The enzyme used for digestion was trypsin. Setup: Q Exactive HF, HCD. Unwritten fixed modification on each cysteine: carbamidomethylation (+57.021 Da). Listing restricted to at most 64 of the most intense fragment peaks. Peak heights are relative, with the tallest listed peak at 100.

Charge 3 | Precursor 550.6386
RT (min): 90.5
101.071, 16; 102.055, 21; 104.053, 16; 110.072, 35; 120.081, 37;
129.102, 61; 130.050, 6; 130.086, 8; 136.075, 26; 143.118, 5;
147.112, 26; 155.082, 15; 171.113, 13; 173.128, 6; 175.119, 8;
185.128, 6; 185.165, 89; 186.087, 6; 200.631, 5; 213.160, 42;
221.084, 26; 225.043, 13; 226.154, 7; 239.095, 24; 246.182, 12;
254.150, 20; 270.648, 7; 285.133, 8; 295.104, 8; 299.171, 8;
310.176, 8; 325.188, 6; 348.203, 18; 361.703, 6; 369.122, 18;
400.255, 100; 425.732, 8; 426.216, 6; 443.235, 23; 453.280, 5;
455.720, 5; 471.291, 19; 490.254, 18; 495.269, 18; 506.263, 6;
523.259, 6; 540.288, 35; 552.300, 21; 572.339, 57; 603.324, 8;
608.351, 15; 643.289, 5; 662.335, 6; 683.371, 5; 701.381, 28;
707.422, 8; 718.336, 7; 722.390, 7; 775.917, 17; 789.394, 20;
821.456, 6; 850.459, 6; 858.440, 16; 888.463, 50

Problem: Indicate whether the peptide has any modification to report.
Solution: Nope.

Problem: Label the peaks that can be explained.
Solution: 147.112 = y1 | 246.182 = y2 | 400.255 = y4 | 200.631 = y4²⁺ | 471.291 = y5 | 572.339 = y6 | 701.381 = y7 | 775.917 = y14²⁺ | 707.422 = b6 | 129.102 = y1-H2O | 130.086 = y1-NH3 | 683.371 = y7-H2O | 662.335 = y12-NH3²⁺ | 254.150 = int PGV | 325.188 = int APGV | 348.203 = int PLH | 495.269 = int PLHF | 608.351 = int PLHFL | 101.071 = Imm-Q | 102.055 = Imm-E | 110.072 = Imm-H | 120.081 = Imm-F

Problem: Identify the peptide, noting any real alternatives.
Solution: VPLHFLNQETAPGVK (high)

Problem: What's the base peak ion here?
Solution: The peak at m/z 400.255 is the ion y4, which here means the last 4 residues (PGVK), charge 1+.

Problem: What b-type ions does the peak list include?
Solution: b6.

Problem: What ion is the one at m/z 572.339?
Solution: The peak at m/z 572.339 comes from y6, that is, the last 6 residues (TAPGVK), charge 1+.

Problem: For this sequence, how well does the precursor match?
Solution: Calc. m/z 550.6385, error +0.2 ppm.